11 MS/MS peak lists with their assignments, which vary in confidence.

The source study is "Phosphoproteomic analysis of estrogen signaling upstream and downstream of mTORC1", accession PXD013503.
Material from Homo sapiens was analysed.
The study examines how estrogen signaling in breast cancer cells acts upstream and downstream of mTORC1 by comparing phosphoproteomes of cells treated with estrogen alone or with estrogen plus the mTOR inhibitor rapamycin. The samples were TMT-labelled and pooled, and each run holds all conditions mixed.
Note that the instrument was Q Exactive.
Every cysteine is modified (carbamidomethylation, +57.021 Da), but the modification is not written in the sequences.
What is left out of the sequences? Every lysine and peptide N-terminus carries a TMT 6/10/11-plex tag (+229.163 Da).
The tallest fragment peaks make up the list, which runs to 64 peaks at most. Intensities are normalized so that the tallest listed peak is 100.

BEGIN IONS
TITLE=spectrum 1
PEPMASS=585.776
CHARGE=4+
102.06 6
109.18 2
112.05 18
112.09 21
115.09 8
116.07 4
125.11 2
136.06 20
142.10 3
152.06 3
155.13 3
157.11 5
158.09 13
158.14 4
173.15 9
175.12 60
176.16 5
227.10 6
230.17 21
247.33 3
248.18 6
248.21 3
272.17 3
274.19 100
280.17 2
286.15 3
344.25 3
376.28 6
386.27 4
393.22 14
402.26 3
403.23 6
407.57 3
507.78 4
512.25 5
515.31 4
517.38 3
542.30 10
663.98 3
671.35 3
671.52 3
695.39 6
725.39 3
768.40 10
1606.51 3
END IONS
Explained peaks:
mz,ion
102.06,imm. E
112.09,imm. R-NH3
157.11,y1-H2O
158.09,y1-NH3
175.12,y1
227.10,internal EP
230.17,whole tag
274.19,y2
280.17,y4^2
286.15,internal ER
386.27,b1
393.22,y6^2
403.23,y3
507.78,b6^2
512.25,internal EPER
515.31,b2
542.30,y4-NH3
671.35,y5-NH3
768.40,y6-NH3
Leading candidate: REREVDEDS(+79.97)EPEREVR selected as M+1, probability 99%
Monoisotopic mass: 2338.0753 Da
Share of listed intensity explained: 70%
Backbone bonds with an ion: 8 of 15
Protein: Ubiquitin carboxyl-terminal hydrolase 39 (USP39, Q53GS9)
Protein positions: 74-89
Measured neutral mass: 2339.075 Da (M+1 peak)

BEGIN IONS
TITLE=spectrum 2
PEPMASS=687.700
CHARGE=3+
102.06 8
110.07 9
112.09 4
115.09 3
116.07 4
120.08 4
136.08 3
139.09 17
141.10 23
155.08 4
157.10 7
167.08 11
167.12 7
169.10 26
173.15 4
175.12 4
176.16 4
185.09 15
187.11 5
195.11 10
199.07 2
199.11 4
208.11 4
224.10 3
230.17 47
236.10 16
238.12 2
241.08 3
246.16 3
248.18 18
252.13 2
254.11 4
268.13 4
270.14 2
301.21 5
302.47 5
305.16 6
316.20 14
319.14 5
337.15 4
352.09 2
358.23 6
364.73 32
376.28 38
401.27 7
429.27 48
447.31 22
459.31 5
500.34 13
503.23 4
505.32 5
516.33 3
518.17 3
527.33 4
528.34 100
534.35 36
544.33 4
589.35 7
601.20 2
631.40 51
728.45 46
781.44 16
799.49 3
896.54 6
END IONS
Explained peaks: none
Leading candidate: not identified
Measured neutral mass: 2060.078 Da

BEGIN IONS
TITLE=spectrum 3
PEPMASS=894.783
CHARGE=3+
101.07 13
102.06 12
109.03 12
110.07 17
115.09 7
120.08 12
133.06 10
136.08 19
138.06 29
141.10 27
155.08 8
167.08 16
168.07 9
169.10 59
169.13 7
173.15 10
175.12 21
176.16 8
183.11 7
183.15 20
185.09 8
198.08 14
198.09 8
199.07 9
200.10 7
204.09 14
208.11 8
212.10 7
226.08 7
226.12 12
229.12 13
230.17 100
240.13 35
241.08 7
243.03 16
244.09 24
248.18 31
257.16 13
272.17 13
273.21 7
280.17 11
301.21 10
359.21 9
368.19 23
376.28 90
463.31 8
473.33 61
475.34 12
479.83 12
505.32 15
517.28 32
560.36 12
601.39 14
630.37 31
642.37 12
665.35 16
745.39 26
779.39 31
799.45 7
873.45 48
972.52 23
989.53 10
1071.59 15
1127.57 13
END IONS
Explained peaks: none
Leading candidate: no reliable match
Measured neutral mass: 2681.327 Da

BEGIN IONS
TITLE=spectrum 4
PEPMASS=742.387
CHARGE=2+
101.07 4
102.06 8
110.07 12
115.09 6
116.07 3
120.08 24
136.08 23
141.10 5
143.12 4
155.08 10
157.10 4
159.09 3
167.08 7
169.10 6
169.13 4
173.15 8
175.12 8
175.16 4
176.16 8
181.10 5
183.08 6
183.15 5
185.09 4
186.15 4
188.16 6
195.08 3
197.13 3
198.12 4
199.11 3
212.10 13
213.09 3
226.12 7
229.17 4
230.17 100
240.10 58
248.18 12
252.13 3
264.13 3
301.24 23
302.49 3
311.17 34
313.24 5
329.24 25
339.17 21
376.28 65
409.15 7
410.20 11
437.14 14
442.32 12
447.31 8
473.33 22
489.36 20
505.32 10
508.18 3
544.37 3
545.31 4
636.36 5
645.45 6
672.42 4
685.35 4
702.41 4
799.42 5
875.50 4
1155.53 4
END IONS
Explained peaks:
mz,ion
102.06,imm. E
136.08,imm. Y
230.17,whole tag
301.24,a1
329.24,b1
376.28,y1
442.32,b2
505.32,y2
636.36,y3
685.35,b3
799.42,y4
1155.53,y6
Leading candidate: VLY(+79.97)YMEK, probability 99%
Monoisotopic mass: 1482.7599 Da
Share of listed intensity explained: 39%
Backbone bonds with an ion: 6 of 6
Protein: Lipolysis-stimulated lipoprotein receptor (LSR, Q86X29)
Protein positions: 404-410
Measured neutral mass: 1482.759 Da

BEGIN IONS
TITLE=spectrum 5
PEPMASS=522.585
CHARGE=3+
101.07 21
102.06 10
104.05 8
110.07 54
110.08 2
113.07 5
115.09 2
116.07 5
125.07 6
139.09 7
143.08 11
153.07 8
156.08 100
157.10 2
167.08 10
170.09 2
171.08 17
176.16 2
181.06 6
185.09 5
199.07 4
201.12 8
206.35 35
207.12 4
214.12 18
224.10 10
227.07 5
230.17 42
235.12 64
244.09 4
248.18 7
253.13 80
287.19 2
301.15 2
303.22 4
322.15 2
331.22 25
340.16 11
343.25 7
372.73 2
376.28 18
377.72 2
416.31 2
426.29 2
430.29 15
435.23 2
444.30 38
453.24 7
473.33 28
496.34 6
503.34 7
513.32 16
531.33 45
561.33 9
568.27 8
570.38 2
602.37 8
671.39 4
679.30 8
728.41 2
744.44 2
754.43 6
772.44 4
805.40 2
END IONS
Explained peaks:
mz,ion
101.07,imm. Q
110.07,imm. H
156.08,y1
157.10,internal SP-CO
167.08,internal SP-H2O
185.09,internal SP
201.12,internal LS
230.17,whole tag
235.12,y2-H2O
244.09,internal QD
253.13,y2
303.22,a1
322.15,y3-H2O
331.22,b1
340.16,y3
416.31,a2
426.29,b2-H2O
435.23,y4-H2O
444.30,b2
453.24,y4
503.34,a3
513.32,b3-H2O
531.33,b3
568.27,y5
602.37,b4
671.39,b5-H3PO4
679.30,y6-NH3
772.44,b6-H3PO4
Leading candidate: TLSAS(+79.97)TQDLSPH, probability 85% / TLSAST(+79.97)QDLSPH, probability 10%
The doubt is over which residue is modified.
Monoisotopic mass: 1564.7337 Da
Share of listed intensity explained: 67%
Backbone bonds with an ion: 9 of 11
Protein: Kinesin light chain 3 (KLC3, Q6P597)
Protein positions: 493-504
Measured neutral mass: 1564.733 Da

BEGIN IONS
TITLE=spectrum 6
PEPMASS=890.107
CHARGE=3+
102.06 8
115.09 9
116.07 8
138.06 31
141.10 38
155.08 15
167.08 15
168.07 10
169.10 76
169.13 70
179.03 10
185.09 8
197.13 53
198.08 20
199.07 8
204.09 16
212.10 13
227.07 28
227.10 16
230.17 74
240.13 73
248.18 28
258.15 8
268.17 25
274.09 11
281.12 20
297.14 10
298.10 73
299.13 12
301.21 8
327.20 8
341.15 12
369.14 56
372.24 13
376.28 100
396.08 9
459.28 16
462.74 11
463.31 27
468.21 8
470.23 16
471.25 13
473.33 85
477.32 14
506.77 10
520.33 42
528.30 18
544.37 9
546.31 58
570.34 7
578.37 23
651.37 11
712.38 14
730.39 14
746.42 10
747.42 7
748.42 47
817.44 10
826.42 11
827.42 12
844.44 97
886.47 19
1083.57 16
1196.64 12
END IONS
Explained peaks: none
Leading candidate: unidentified
Measured neutral mass: 2667.299 Da

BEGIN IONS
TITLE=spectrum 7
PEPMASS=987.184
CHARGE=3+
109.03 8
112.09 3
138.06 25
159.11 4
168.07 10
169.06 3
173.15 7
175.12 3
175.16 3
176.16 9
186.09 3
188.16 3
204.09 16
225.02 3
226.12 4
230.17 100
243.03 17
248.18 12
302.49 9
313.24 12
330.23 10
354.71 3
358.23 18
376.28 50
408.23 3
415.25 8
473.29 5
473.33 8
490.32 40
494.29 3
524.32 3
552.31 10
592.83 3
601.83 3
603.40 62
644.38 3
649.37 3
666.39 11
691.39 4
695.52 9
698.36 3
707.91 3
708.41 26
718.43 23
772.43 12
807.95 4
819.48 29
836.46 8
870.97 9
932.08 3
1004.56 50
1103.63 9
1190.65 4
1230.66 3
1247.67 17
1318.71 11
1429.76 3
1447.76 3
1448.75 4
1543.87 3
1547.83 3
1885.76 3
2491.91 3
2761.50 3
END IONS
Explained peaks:
mz,ion
112.09,imm. R-NH3
186.09,internal GQ
230.17,whole tag
330.23,a1
354.71,b4^2
358.23,b1
376.28,y1
415.25,b2
473.29,y2-NH3
490.32,y2
494.29,b7-H3PO4^2
524.32,a3
552.31,b3
601.83,b9-H3PO4^2
603.40,y3
691.39,b4-NH3
698.36,b10-H2O^2
707.91,b11-H3PO4^2
708.41,b4
718.43,y4
772.43,b12-H3PO4^2
807.95,b13-H3PO4^2
819.48,y5
836.46,b14-H3PO4^2
1004.56,y7
1103.63,y8
1190.65,y9
1230.66,y10-NH3
1247.67,y10
1318.71,y11
1429.76,y12-H2O
1447.76,y12
1448.75,y12 M+1
1543.87,b12-H3PO4
Leading candidate: QGHRPLS(+79.97)QSIVEAGSVGQTDLNK, probability 90% / QGHRPLSQS(+79.97)IVEAGSVGQTDLNK, probability 10%
The doubt is over which residue is modified.
Monoisotopic mass: 2958.5330 Da
Share of listed intensity explained: 72%
Backbone bonds with an ion: 15 of 22
Protein: Paralemmin-3 (PALM3, A6NDB9)
Protein positions: 118-140
Measured neutral mass: 2958.530 Da

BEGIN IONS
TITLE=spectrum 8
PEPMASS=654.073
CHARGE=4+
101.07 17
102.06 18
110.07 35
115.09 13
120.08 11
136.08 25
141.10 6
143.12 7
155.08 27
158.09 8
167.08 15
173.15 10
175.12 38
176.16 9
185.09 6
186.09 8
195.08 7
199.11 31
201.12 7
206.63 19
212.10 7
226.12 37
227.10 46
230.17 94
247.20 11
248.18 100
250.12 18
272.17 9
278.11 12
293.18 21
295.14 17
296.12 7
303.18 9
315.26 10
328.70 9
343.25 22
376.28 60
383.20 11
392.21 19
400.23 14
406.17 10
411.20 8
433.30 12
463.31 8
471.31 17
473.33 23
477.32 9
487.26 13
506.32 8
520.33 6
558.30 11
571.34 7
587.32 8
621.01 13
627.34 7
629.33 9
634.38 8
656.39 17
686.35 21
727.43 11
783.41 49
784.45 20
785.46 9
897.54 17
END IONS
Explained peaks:
mz,ion
101.07,imm. Q
102.06,imm. E
158.09,y1-NH3
175.12,y1
186.09,internal GAG
226.12,internal PGA
230.17,whole tag
303.18,y2
315.26,a1
343.25,b1
383.20,y3-NH3
392.21,y8^2
400.23,y3
411.20,internal PQGQ
471.31,b2
487.26,y4
558.30,y5
629.33,y6
656.39,b4
686.35,y7
727.43,b5
783.41,y8
784.45,b6
785.46,b6 M+1
897.54,b7
Leading candidate: LQQGAGLES(+79.97)PQGQPEPGAASPQR selected as M+1, probability 99%
Monoisotopic mass: 2611.2594 Da
Share of listed intensity explained: 43%
Backbone bonds with an ion: 14 of 22
Protein: Coiled-coil domain-containing protein 86 (CCDC86, Q9H6F5)
Protein positions: 72-94
Measured neutral mass: 2612.263 Da (M+1 peak)

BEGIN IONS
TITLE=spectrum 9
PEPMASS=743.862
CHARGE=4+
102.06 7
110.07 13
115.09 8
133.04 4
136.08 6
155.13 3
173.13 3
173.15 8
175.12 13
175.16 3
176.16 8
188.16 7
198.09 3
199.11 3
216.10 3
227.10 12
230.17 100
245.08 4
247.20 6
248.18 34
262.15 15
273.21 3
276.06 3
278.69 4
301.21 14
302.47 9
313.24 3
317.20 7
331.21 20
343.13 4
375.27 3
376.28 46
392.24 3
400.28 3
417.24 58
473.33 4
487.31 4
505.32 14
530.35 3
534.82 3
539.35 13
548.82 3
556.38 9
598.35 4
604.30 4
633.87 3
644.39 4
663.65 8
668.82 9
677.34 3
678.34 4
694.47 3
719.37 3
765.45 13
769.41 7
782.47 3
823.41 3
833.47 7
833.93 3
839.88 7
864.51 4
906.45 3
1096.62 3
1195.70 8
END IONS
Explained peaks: none
Leading candidate: no peptide assigned
Measured neutral mass: 2971.419 Da

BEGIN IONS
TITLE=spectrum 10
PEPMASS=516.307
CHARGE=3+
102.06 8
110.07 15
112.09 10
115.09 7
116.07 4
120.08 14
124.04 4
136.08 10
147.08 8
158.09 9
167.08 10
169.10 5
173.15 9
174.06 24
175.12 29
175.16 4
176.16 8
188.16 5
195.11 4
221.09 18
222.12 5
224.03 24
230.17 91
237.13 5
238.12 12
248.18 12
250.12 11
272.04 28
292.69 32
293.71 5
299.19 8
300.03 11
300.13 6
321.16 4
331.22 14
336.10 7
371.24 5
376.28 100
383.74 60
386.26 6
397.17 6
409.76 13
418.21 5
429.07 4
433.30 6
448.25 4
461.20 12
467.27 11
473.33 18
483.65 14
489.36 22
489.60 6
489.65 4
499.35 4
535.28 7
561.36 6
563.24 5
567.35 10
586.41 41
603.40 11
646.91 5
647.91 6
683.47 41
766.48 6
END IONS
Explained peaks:
mz,ion
112.09,imm. R-NH3
230.17,whole tag
292.69,b3^2
293.71,y3^2
331.22,b1
376.28,y1
383.74,b5-H3PO4^2
483.65,parent-H3PO4^3
489.36,y2
567.35,b3-NH3
586.41,y3
683.47,y4
766.48,b5-H3PO4
Leading candidate: TPRIS(+79.97)PPIK, probability 99%
Monoisotopic mass: 1545.9050 Da
Share of listed intensity explained: 48%
Backbone bonds with an ion: 6 of 8
Protein: Zinc finger CCCH domain-containing protein 14 (ZC3H14, Q6PJT7)
Protein positions: 405-413
Measured neutral mass: 1545.899 Da

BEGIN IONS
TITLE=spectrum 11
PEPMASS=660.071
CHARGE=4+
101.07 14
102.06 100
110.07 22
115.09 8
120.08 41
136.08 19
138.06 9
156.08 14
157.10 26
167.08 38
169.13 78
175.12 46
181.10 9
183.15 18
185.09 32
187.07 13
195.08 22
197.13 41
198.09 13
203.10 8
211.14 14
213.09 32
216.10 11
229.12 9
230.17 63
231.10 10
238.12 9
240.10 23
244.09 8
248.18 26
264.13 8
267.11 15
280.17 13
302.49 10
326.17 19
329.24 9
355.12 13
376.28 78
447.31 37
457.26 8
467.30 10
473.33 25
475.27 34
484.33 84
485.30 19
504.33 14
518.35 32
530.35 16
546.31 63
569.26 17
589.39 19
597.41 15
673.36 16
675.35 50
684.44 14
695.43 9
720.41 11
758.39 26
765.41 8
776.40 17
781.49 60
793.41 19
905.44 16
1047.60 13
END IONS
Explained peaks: none
Leading candidate: unidentified
Measured neutral mass: 2636.255 Da